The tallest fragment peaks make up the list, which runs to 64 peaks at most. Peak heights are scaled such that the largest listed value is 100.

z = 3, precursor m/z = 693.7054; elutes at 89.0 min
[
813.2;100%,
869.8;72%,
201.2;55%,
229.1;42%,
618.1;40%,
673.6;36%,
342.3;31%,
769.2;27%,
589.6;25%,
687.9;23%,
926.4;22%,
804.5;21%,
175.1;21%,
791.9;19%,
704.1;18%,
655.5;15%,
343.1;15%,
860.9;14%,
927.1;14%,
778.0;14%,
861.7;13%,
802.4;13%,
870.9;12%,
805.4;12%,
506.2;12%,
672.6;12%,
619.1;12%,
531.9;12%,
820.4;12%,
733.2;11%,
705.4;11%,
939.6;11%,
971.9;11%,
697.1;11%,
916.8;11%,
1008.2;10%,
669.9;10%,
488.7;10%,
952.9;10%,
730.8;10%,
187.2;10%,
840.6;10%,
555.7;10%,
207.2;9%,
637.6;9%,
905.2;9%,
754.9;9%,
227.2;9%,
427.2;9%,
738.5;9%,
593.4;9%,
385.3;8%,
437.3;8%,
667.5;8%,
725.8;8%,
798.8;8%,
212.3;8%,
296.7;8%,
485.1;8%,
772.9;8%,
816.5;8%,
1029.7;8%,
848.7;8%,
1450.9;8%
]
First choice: DLLLAFNDFREEVVSRR
Est. probability: 99%
Mods: none
Molecular formula: C92H147N27O28
Monoisotopic mass: 2078.0909 Da
Precursor mass error: +1.7 ppm
Explained intensity: 50%
Taxon: Methylorubrum extorquens
Observed mass: 2078.094 Da
Annotated peaks:
813.2,y(13)++
869.8,y(14)++
201.2,a(2)
229.1,b(2)
618.1,y(15)+++
673.6,b(6)
342.3,b(3)
589.6,y(9)++
687.9,prec-H2O+++
926.4,y(15)++
175.1,y(1)
704.1,y(11)++
655.5,b(6)-H2O or y(16)+++
952.9,b(16)++
437.3,b(4)-H2O
772.9,b(13)-H2O++

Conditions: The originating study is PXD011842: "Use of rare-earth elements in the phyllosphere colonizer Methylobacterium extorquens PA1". Sample organism: Methylorubrum extorquens PA1. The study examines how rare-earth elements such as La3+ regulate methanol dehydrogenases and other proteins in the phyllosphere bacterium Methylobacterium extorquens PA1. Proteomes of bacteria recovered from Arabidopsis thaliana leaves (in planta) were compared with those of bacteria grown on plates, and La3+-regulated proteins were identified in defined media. Conditions of this sample: strain: PA1; material: bacterial cells. Digestion enzyme: trypsin. The mass spectrometer used was Orbitrap Fusion, with HCD as the fragmentation method. Fragment tolerance: 0.5 m/z.